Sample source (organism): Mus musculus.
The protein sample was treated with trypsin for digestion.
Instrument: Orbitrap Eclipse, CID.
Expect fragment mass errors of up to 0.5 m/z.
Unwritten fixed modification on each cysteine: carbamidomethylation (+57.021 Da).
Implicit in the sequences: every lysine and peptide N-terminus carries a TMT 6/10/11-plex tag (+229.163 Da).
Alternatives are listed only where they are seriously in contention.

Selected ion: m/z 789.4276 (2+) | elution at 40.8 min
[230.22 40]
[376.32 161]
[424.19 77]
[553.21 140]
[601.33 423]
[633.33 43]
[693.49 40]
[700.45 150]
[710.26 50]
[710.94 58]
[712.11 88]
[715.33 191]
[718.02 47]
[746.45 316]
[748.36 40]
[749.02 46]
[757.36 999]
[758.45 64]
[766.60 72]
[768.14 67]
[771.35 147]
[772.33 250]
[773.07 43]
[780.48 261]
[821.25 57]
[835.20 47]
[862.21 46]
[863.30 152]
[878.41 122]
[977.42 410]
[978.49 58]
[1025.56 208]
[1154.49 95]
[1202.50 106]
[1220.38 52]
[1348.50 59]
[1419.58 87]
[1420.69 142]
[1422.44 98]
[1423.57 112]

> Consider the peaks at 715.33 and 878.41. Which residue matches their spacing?
Taking the difference yields 163.08, in agreement with tyrosine (Y), residue mass 163.06.

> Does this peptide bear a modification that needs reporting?
The answer is no.

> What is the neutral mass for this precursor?
Neutral mass: 1576.841 Da; formula: (m/z − 1.00728) × 2.

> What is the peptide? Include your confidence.
GHEFYNPQK
Confidence: very high

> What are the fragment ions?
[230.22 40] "unassigned"
[376.32 161] "y1"
[424.19 77] "b2"
[553.21 140] "b3"
[601.33 423] "y3"
[633.33 43] "unassigned"
[693.49 40] "unassigned"
[700.45 150] "b4"
[710.26 50] "unassigned"
[710.94 58] "unassigned"
[712.11 88] "unassigned"
[715.33 191] "y4"
[718.02 47] "unassigned"
[746.45 316] "unassigned"
[748.36 40] "unassigned"
[749.02 46] "unassigned"
[757.36 999] "unassigned"
[758.45 64] "unassigned"
[766.60 72] "unassigned"
[768.14 67] "unassigned"
[771.35 147] "unassigned"
[772.33 250] "unassigned"
[773.07 43] "unassigned"
[780.48 261] "p-18^2"
[821.25 57] "unassigned"
[835.20 47] "unassigned"
[862.21 46] "unassigned"
[863.30 152] "b5"
[878.41 122] "y5"
[977.42 410] "b6"
[978.49 58] "b6 iso1"
[1025.56 208] "y6"
[1154.49 95] "y7"
[1202.50 106] "b8"
[1220.38 52] "unassigned"
[1348.50 59] "unassigned"
[1419.58 87] "unassigned"
[1420.69 142] "unassigned"
[1422.44 98] "unassigned"
[1423.57 112] "unassigned"

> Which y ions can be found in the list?
y1, y3, y4, y5, y6 and y7.